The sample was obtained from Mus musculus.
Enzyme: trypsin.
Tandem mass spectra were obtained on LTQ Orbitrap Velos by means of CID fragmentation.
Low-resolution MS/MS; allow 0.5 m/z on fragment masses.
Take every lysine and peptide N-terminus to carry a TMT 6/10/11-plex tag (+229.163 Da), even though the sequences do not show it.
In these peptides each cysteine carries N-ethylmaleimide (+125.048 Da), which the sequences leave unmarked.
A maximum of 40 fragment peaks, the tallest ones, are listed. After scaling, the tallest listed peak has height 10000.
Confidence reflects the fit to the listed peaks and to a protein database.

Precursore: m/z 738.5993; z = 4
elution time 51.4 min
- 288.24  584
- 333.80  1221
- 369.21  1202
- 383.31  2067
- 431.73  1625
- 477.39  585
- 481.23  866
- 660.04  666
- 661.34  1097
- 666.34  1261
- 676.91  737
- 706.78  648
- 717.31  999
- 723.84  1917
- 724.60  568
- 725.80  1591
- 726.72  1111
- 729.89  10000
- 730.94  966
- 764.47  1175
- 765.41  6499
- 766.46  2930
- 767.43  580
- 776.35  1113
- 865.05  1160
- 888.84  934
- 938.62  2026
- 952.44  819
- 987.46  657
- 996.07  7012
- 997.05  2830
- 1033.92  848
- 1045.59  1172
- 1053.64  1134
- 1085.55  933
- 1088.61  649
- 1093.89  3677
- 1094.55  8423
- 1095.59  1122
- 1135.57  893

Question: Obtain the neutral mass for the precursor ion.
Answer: A neutral mass of 2950.368 Da follows from (m/z − 1.00728) × 4.

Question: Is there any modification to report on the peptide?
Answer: Nope.

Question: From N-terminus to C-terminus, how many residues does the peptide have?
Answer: A total of 23 residues.

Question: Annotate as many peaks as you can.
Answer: 288.24: y2, 661.34: y5, 776.35: y6, 1135.57: y10, 865.05: y15 2+, 938.62: y16 2+, 1045.59: y18 2+, 1093.89: y19 2+, 729.89: y19 3+, 666.34: b3, 333.80: b3 2+, 765.41: b4, 383.31: b4 2+, 431.73: b5 2+, 676.91: b9 2+, 952.44: b14 2+, 1088.61: b17 2+, 764.47: b18 3+, 888.84: b21 3+, 481.23: b6 2+ or y8 2+, 996.07: y17 2+ or b15 2+, 766.46: b4 M+1

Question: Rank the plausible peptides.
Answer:
- HACVPVDFEEVHVSSNADEEDIR	confident

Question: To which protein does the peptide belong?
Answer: Isocitrate dehydrogenase [NAD] subunit gamma 1, mitochondrial (Idh3g, P70404), residues 79 to 101.

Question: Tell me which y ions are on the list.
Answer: y2, y5, y6, y10, y15, y16, y18 and y19.